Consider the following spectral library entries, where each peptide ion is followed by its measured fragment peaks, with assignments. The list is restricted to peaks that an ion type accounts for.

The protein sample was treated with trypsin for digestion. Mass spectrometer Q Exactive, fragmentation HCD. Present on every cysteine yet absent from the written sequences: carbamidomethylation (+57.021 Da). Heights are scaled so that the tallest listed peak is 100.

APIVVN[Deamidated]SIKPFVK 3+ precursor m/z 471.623
'120.0809','16' [immonium F]
'129.1023','79' [y1-H2O]
'130.0863','36' [y1-NH3]
'141.1022','71' [a2]
'147.1127','47' [y1]
'169.0971','51' [b2]
'171.1491','41' [internal VV-CO]
'173.1283','7' [internal SI-CO]
'183.1492','100' [internal PI-CO]
'185.1648','54' [internal IV-CO]
'187.1077','3' [internal VN[Deamidated]-CO]
'199.1441','19' [internal VV]
'201.1231','4' [internal SI]
'211.1440','51' [internal PI]
'213.1596','40' [internal IV]
'215.1026','6' [internal VN[Deamidated]]
'217.1335','7' [internal PF-CO]
'245.1284','18' [internal PF]
'246.1810','14' [y2]
'282.1809','8' [b3]
'284.1236','3' [internal VN[Deamidated]S-H2O]
'302.1357','4' [internal VN[Deamidated]S]
'310.2124','21' [internal PIV]
'314.1706','6' [internal VVN[Deamidated]]
'344.1967','13' [internal PFV]
'373.2238','4' [internal KPF]
'381.2496','4' [b4]
'393.2483','4' [y3]
'401.2015','4' [internal VVN[Deamidated]S]
'409.2806','4' [internal PIVV]
'409.7599','15' [y7++]
'415.2188','3' [internal VN[Deamidated]SI]
'447.9431','43' [y12+++]
'448.2773','44' [y12+++ iso1]
'467.2737','15' [y8++]
'490.3024','55' [y4]
'507.8028','4' [y9-H2O++]
'516.8084','33' [y9++]
'524.3077','6' [internal PIVVN[Deamidated]]
'566.3424','41' [y10++]
'611.3396','5' [internal PIVVN[Deamidated]S]
'618.3973','18' [y5]
'622.8840','20' [y11++]
'731.4811','6' [y6]
'818.5128','13' [y7]
'933.5403','38' [y8]
'1032.6088','24' [y9]
'1131.6783','7' [y10]
How sure: 0.99